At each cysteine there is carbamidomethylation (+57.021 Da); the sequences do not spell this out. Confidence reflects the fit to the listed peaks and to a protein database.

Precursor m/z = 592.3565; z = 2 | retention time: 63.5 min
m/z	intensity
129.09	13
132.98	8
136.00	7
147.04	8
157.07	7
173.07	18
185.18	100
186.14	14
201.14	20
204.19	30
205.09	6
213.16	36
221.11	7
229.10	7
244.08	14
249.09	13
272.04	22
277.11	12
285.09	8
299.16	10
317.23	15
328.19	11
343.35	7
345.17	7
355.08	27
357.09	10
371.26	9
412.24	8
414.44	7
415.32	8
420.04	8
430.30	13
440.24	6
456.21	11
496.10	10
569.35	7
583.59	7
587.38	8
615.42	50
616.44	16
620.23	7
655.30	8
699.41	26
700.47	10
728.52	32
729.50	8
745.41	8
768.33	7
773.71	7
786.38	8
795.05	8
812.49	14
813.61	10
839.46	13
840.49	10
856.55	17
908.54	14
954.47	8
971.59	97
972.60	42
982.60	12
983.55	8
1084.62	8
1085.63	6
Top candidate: VIDQLGQLLGK
Estimated confidence: confident, 99%
Mods: none; Theoretical neutral mass: 1182.6972 Da; Precursor error: +1.0 ppm; Cleavages seen: 9 of 10; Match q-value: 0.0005; Precursor neutral mass: 1182.698 Da; Order not fixed by the main ion series: G6-Q7
Peaks accounted for:
129.09	13	y1-H2O
132.98	8	?
136.00	7	?
147.04	8	y1
157.07	7	?
173.07	18	?
185.18	100	a2
186.14	14	?
201.14	20	?
204.19	30	y2
205.09	6	?
213.16	36	b2
221.11	7	?
229.10	7	?
244.08	14	?
249.09	13	?
272.04	22	?
277.11	12	?
285.09	8	?
299.16	10	y3-H2O
317.23	15	y3
328.19	11	b3
343.35	7	?
345.17	7	?
355.08	27	?
357.09	10	?
371.26	9	?
412.24	8	y4-H2O
414.44	7	?
415.32	8	?
420.04	8	?
430.30	13	y4
440.24	6	?
456.21	11	b4
496.10	10	?
569.35	7	b5
583.59	7	parent-H2O^2
587.38	8	?
615.42	50	y6
616.44	16	y6 isotope
620.23	7	?
655.30	8	?
699.41	26	?
700.47	10	?
728.52	32	y7
729.50	8	y7 isotope
745.41	8	?
768.33	7	?
773.71	7	?
786.38	8	?
795.05	8	?
812.49	14	?
813.61	10	?
839.46	13	?
840.49	10	?
856.55	17	y8
908.54	14	?
954.47	8	?
971.59	97	y9
972.60	42	y9 isotope
982.60	12	?
983.55	8	?
1084.62	8	y10
1085.63	6	y10 isotope

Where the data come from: The proteins underwent trypsin digestion. Fragment spectra were generated by HCD and measured on Orbitrap Fusion. The fragment scans are low resolution (about ±0.5 m/z).